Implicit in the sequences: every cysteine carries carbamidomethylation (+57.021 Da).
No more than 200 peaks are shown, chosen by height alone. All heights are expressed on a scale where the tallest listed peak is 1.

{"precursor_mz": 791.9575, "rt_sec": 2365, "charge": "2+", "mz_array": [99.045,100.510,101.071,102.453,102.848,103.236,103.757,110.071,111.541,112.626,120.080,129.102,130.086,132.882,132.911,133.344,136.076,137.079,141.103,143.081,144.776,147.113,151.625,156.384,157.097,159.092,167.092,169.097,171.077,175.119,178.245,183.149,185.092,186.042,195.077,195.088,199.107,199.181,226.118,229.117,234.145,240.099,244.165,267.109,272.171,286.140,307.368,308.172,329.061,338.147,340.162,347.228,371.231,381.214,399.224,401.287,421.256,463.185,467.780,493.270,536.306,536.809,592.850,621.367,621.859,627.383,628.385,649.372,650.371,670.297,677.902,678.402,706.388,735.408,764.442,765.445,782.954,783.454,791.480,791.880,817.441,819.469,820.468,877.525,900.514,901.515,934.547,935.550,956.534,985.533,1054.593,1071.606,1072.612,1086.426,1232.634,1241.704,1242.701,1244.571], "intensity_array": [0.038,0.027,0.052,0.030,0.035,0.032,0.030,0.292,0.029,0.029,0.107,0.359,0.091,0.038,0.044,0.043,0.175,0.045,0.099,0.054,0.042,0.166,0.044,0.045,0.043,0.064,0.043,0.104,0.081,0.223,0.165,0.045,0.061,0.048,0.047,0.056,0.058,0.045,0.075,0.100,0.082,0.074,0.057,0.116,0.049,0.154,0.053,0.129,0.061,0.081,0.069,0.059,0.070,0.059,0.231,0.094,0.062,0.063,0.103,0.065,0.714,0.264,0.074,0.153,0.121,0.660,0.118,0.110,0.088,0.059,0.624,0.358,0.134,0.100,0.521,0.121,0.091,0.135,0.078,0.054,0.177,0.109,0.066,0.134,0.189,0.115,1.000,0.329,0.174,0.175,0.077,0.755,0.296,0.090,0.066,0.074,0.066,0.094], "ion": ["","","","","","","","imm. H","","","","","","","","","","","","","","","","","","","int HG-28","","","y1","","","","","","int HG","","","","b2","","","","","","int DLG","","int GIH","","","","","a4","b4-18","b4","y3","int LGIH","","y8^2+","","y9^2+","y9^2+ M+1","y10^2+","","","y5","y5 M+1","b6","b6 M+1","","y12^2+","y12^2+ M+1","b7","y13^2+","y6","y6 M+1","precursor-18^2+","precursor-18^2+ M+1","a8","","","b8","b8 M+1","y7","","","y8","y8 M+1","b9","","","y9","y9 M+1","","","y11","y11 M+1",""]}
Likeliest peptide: IDLGIHGLHPELIR
Estimated probability: 0.99
Could also be: none close
Modified residues: none
Monoisotopic mass: 1581.8991 Da
Precursor error: +0.8 ppm
Intensity explained: 65%
Backbone bonds with an ion: 11 of 13
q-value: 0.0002
Protein match: Ribonuclease Y (rny, A0A2M8TSH2)
Species: Prevotella intermedia
Measured neutral mass: 1581.900 Da
Specificity: one end was not made by the enzyme

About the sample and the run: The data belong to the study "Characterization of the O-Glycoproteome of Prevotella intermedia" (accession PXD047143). The material is from Prevotella intermedia ATCC 25611 = DSM 20706. Recorded for this sample: strain: ATCC 25611. The sample was digested using trypsin. Instrument = Orbitrap Fusion Lumos.